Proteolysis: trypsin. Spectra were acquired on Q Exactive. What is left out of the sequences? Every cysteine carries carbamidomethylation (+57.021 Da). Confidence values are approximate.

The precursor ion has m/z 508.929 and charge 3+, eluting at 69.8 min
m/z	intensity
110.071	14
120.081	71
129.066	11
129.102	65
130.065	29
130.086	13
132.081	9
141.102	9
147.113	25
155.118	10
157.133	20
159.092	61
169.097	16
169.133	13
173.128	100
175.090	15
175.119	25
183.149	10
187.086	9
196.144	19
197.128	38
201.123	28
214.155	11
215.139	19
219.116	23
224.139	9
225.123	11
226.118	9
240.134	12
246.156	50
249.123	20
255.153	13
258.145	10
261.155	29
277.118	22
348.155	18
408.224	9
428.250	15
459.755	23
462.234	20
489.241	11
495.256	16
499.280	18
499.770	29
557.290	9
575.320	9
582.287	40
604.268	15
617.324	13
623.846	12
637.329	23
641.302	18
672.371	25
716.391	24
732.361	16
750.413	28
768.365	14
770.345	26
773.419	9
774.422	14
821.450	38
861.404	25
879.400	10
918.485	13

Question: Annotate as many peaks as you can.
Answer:
120.081 → immonium F
129.102 → y1-H2O
130.086 → y1-NH3
147.113 → y1
159.092 → immonium W
261.155 → y2
408.224 → y3
428.250 → b4
495.256 → y4
557.290 → b5
582.287 → y5
768.365 → y6

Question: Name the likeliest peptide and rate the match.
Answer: AKEVELSWSSFNK [near certain]
Apparently also in the isolation window: QLTPIWEK, charge 2, m/z 507.79; its peaks: y3 462.234, y4 575.320, y5 672.371, y6 773.419